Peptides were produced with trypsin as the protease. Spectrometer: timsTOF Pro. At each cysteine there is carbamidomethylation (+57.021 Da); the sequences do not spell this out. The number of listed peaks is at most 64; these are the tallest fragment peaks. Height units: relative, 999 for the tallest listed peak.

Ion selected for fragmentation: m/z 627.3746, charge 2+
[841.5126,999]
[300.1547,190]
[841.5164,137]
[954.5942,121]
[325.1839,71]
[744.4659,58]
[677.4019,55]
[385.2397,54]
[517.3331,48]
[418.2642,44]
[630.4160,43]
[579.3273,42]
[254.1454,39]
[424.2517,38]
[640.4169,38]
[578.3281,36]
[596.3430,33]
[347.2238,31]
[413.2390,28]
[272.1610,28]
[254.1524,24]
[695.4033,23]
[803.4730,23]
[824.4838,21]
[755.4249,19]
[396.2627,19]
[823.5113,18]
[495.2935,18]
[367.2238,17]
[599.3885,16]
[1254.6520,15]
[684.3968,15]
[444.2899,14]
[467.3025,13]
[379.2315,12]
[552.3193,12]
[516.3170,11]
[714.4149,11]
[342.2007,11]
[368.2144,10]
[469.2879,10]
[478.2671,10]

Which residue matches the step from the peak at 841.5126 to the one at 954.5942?
The interval measures 113.0816 and matches leucine or isoleucine (L/I), residue mass 113.0841.

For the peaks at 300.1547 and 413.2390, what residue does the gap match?
The two peaks differ by 113.0843; this matches leucine or isoleucine (L/I), residue mass 113.0841.

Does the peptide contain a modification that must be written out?
The answer is no.

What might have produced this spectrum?
1) ADLIPNLVATVK, probability 0.99

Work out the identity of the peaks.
{"a3": 272.16, "b3": 300.15, "int IPN": 325.18, "int DLI": 342.20, "y3": 347.22, "b4": 413.24, "y4": 418.26, "int PNLV": 424.25, "y9-NH3++": 469.29, "int PNLVA": 495.29, "y5": 517.33, "int PNLVAT": 596.34, "y6": 630.42, "y7": 744.47, "y8-NH3": 824.48, "y8": 841.51, "y9": 954.59}

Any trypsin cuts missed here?
The peptide contains none.

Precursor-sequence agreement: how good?
Calculated m/z: 627.3768; error: -3.5 ppm.

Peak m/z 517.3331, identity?
The ion observed at m/z 517.3331 is y5. It represents the last 5 residues (VATVK), charge 1+.